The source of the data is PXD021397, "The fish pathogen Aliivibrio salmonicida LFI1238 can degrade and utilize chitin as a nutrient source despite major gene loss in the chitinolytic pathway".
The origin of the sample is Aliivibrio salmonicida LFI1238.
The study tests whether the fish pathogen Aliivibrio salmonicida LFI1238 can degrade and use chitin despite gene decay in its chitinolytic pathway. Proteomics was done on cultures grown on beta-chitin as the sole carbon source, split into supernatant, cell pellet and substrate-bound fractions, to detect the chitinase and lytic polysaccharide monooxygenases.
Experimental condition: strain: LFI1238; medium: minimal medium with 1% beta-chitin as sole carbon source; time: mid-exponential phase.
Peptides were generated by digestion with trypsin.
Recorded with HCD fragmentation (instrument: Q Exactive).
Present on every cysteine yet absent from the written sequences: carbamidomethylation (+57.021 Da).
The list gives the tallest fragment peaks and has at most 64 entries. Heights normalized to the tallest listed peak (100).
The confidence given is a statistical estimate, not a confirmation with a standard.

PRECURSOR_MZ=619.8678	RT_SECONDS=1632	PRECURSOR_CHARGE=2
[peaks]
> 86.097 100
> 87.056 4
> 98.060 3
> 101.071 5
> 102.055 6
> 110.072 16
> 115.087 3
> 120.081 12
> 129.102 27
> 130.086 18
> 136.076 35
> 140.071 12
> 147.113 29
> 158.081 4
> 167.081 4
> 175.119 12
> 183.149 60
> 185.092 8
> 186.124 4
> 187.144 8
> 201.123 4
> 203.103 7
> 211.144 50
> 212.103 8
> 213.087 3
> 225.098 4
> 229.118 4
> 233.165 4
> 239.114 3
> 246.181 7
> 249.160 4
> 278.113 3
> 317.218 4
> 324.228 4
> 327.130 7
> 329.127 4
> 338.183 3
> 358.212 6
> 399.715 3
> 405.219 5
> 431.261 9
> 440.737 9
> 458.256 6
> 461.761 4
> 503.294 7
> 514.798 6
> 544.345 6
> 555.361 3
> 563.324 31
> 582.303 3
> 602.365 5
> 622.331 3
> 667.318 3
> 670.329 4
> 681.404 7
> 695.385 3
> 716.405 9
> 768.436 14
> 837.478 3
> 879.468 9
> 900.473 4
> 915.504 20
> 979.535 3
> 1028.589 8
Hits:
  IPLFSHINAVK 0.99
Chemical formula: C59H95N15O14
From protein: Iron-siderophore ABC transporter, periplasmic binding protein (VSAL_I0138, B6EP96)
Protein's organism: Aliivibrio salmonicida
Marked peaks: 147.113 is y(1), 246.181 is y(2), 317.218 is y(3), 431.261 is y(4), 544.345 is y(5), 681.404 is y(6), 768.436 is y(7), 915.504 is y(8), 458.256 is y(8)^2, 1028.589 is y(9), 514.798 is y(9)^2, 563.324 is y(10)^2, 211.144 is b(2), 324.228 is b(3), 695.385 is b(6), 461.761 is b(8)^2, 129.102 is y(1)-H2O, 130.086 is y(1)-NH3, 183.149 is a(2), 225.098 is internal SH, 338.183 is internal SHI, 358.212 is internal PLF, 582.303 is internal PLFSH, 86.097 is immonium L/I, 87.056 is immonium N, 110.072 is immonium H, 120.081 is immonium F
Apparently also in the isolation window: CSVESTGGSIYNVNTIR (3+, m/z 619.63): 175.119 is y(1), 503.294 is y(4), 602.365 is y(5), 716.405 is y(6), 879.468 is y(7)